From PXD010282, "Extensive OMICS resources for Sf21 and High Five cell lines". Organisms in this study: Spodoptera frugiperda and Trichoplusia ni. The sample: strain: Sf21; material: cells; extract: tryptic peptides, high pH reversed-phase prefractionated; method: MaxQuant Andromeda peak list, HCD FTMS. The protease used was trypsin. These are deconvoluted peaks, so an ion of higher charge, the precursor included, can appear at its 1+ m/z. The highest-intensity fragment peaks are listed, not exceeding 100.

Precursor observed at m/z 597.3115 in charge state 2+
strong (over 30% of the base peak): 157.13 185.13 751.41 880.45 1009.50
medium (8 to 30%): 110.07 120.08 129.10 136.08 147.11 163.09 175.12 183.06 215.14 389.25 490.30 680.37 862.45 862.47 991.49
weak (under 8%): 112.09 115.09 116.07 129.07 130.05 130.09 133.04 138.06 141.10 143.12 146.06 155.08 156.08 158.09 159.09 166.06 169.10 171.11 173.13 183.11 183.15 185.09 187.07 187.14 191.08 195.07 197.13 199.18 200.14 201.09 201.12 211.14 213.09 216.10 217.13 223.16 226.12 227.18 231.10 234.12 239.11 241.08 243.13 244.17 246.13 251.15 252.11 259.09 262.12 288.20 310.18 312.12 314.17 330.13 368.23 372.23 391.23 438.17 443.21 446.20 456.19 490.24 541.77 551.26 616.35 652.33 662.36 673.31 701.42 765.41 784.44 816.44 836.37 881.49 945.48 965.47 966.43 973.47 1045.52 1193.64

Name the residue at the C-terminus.
Arginine (R)

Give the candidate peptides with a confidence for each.
ALEEAW[+3.9949]TTLR [90%]

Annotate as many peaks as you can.
175.12 y1 +R, 288.20 y2 +L, 389.25 y3 +T, 490.30 y4 +T, 680.37 y5 +W[+3.9949], 751.41 y6 +A, 880.45 y7 +E, 1009.50 y8 +E, 185.13 b2 +AL, 314.17 b3 +E, 443.21 b4 +E, 158.09 y1-NH3, 372.23 y3-NH3, 662.36 y5-H2O, 991.49 y8-H2O, 157.13 a2, 187.14 int(TL-CO), 197.13 int(TL-H2O), 201.09 int(EA), 215.14 int(TL), 231.10 int(EE-CO), 234.12 int(AW[+3.9949]-CO), 241.08 int(EE-H2O), 243.13 int(LE), 259.09 int(EE), 262.12 int(AW[+3.9949]), 330.13 int(EEA), 112.09 R-NH3 immonium, 159.09 W immonium